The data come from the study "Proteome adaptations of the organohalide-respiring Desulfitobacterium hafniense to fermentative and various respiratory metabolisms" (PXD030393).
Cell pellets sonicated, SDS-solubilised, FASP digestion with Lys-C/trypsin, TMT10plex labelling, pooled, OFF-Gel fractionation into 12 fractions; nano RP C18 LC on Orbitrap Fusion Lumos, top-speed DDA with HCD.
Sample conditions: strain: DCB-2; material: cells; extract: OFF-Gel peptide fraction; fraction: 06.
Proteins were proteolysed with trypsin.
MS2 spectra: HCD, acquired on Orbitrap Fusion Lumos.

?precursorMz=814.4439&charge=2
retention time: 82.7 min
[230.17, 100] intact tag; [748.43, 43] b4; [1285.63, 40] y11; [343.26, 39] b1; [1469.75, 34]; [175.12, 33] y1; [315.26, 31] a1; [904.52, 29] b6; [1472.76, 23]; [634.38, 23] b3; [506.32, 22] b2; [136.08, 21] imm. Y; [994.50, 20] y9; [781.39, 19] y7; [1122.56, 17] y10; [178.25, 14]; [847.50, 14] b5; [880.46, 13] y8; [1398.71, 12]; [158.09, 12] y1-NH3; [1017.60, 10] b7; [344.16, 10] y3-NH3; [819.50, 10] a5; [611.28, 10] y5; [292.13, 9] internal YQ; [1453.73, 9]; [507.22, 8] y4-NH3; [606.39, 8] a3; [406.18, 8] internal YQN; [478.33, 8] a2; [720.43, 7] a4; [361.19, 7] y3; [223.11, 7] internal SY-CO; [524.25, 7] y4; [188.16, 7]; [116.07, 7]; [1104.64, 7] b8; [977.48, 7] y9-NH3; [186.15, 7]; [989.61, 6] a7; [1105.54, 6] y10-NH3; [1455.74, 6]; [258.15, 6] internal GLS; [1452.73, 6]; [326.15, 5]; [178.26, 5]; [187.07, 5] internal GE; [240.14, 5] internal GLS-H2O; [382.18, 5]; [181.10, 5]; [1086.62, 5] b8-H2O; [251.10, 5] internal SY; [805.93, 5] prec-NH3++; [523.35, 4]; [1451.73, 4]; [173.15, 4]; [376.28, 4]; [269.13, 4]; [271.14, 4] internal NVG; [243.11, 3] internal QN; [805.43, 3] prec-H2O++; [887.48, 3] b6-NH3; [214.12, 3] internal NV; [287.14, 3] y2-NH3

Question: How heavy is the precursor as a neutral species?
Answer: Take the m/z, subtract 1.00728, multiply what remains by 2, and you get 1626.873 Da.

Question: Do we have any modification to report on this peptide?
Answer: Yes, this peptide carries a TMT 6/10/11-plex tag on the N-terminus.

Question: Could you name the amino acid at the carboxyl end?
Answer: That is arginine (R).

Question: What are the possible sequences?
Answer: [+229.1629]-LYQNVGLSYGER
ID confidence: 99%
Other candidates: nothing close

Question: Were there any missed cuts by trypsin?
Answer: No missed cleavages.